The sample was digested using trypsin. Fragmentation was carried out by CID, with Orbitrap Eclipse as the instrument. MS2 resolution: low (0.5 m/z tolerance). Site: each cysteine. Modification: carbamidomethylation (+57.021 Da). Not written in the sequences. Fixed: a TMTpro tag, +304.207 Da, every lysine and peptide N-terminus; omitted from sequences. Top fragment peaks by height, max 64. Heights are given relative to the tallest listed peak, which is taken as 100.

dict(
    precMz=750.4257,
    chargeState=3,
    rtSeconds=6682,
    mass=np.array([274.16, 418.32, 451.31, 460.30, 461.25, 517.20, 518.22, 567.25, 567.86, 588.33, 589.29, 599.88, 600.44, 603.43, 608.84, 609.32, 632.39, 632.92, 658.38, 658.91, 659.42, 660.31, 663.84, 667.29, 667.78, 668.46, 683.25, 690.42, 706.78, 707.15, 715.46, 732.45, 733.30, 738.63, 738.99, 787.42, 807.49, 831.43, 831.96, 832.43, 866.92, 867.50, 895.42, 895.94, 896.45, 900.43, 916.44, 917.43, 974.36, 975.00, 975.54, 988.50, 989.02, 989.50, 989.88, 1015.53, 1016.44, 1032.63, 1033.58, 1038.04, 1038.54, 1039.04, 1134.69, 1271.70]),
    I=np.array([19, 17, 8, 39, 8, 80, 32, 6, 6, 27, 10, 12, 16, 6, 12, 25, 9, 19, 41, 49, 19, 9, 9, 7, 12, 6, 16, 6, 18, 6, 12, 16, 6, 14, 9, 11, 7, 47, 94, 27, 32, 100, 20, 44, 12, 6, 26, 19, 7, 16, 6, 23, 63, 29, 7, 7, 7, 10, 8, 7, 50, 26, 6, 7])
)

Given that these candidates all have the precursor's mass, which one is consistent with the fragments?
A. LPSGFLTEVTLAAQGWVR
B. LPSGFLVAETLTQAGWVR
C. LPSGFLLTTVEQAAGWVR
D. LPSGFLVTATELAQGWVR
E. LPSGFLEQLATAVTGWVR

C, i.e. LPSGFLLTTVEQAAGWVR. b and y ions matched to peaks: 9 for A, 8 for B, 12 for C, 7 for D and 7 for E.

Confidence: 99%
Annotated peaks: {"274.16": "y2", "418.32": "b1", "460.30": "y3", "461.25": "y3 13C", "517.20": "y4", "518.22": "y4 13C", "588.33": "y5", "589.29": "y5 13C", "600.44": "y11-H2O^2", "609.32": "y11^2", "658.38": "b10-H2O^2", "667.78": "b10^2", "787.42": "y7", "831.96": "b13^2", "866.92": "b14^2", "895.94": "b15^2", "916.44": "y8", "917.43": "y8 13C", "989.02": "b16^2", "1015.53": "y9", "1032.63": "b7", "1038.54": "b17^2"}